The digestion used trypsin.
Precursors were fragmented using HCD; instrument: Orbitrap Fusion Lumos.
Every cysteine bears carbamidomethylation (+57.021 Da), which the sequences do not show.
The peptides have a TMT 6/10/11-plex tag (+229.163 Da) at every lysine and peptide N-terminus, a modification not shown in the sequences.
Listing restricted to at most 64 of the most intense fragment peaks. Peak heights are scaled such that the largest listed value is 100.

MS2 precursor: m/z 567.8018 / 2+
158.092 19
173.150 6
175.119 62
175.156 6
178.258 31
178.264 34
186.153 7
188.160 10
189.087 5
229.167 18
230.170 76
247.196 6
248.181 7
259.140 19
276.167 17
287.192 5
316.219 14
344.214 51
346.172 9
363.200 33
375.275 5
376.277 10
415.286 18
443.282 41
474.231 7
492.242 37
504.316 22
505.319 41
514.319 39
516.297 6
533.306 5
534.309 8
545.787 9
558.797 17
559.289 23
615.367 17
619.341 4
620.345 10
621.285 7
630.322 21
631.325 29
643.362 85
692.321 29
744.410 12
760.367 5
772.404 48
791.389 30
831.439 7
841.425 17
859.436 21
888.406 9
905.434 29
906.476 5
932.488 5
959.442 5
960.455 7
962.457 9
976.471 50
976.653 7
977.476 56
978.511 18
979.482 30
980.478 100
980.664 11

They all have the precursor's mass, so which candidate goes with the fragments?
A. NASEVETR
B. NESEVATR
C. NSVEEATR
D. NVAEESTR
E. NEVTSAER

Chosen: D (NVAEESTR).

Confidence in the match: very strong, 99%
Peak identities: 158.092 (y1-17) | 175.119 (y1) | 189.087 (int(ST)) | 230.170 (tag ion) | 259.140 (y2-17) | 276.167 (y2) | 316.219 (a1) | 344.214 (b1) | 346.172 (y3-17) | 363.200 (y3) | 415.286 (a2) | 443.282 (b2) | 474.231 (y4-18) | 492.242 (y4) | 514.319 (b3) | 558.797 (parent-18^2) | 559.289 (parent-17^2) | 615.367 (a4) | 621.285 (y5) | 643.362 (b4) | 692.321 (y6) | 744.410 (a5) | 772.404 (b5) | 791.389 (y7) | 831.439 (a6) | 841.425 (b6-18) | 859.436 (b6)
Apparently also in the isolation window: GAGTDEK/2 at m/z 568.32, with 376.277 (y1) | 505.319 (y2) | 516.297 (b4) | 620.345 (y3) | 631.325 (b5) | 760.367 (b6)